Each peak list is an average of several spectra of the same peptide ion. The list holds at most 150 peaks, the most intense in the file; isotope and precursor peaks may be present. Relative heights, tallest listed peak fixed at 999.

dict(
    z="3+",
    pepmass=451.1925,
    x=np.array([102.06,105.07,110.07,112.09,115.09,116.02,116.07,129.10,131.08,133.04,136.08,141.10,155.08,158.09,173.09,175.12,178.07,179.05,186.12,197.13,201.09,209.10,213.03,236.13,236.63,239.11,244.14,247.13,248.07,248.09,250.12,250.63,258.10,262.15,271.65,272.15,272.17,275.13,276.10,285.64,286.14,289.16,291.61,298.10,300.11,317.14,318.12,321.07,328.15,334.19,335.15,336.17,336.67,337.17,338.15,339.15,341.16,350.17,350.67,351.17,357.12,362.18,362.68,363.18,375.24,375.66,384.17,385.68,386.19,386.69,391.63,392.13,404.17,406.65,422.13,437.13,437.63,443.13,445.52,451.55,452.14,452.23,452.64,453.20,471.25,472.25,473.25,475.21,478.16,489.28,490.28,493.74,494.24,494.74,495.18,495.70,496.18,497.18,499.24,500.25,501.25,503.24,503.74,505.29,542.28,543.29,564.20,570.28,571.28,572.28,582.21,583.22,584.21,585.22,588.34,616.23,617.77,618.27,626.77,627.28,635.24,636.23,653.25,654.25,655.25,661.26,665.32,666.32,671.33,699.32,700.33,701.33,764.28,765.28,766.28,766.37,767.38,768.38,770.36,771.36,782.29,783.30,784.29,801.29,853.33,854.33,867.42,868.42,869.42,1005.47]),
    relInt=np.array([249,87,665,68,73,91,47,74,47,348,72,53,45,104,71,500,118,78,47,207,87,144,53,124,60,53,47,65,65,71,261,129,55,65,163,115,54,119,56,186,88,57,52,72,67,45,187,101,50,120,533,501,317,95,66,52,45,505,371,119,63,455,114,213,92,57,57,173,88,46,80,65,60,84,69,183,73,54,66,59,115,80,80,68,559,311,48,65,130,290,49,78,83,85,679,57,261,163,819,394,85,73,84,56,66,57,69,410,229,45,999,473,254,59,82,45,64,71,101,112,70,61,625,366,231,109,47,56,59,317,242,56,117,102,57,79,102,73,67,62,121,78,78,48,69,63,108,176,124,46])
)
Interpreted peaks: 175.12 -> y1 | 335.15 -> y2 | 495.18 -> y3 | 248.09 -> y3^2+ | 582.21 -> y4 | 291.61 -> y4^2+ | 653.25 -> y5 | 782.29 -> y6 | 853.33 -> y7 | 495.70 -> y8^2+ | 362.18 -> b3 | 499.24 -> b4 | 250.12 -> b4^2+ | 570.28 -> b5 | 285.64 -> b5^2+ | 699.32 -> b6 | 350.17 -> b6^2+ | 770.36 -> b7 | 385.68 -> b7^2+ | 158.09 -> y1-17 | 317.14 -> y2-18 | 318.12 -> y2-17 | 478.16 -> y3-17 | 564.20 -> y4-18 | 635.24 -> y5-18 | 764.28 -> y6-18 | 341.16 -> b6-18^2+ | 197.13 -> a2 | 334.19 -> a3 | 471.25 -> a4 | 542.28 -> a5 | 671.33 -> a6 | 445.52 -> precursor-17^3+ | 173.09 -> internal-AE-28 | 201.09 -> internal-AE | 209.10 -> internal-HA | 247.13 -> internal-HH-28 | 248.07 -> internal-SC(+57.02) | 275.13 -> internal-HH | 321.07 -> internal-C(+57.02)C(+57.02) | 338.15 -> internal-HAE | 475.21 -> internal-HHAE | 102.06 -> imm(E) | 110.07 -> imm(H) | 112.09 -> imm(R-17) | 133.04 -> imm(C(cam)) | 250.63 -> b4^2+ M+1 | 286.14 -> b5^2+ M+1 | 350.67 -> b6^2+ M+1 | 351.17 -> b6^2+ M+2 | 363.18 -> b3 M+1 | 386.19 -> b7^2+ M+1 | 386.69 -> b7^2+ M+2 | 472.25 -> a4 M+1 | 473.25 -> a4 M+2 | 496.18 -> y3 M+1 | 500.25 -> b4 M+1 | 501.25 -> b4 M+2 | 571.28 -> b5 M+1 | 572.28 -> b5 M+2 | 583.22 -> y4 M+1 | 584.21 -> y4 M+2 | 585.22 -> y4 M+3 | 654.25 -> y5 M+1 | 655.25 -> y5 M+2 | 700.33 -> b6 M+1 | 701.33 -> b6 M+2 | 765.28 -> y6-18 M+1 | 766.28 -> y6-18 M+2 | 771.36 -> b7 M+1 | 783.30 -> y6 M+1 | 784.29 -> y6 M+2 | 854.33 -> y7 M+1
Interpretation: Q(-17.03)LHHAEASC(+57.02)C(+57.02)R
Certainty: almost certain
Modified residues: cyclisation to pyroglutamate on Q1, carbamidomethylation on C9 and carbamidomethylation on C10; Formula: C53H82N20O18S2; Explained intensity: 69%; Order not shown by the fragments: Q1-H3

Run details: The sample material stems from Homo sapiens. Note that fragmentation was by HCD.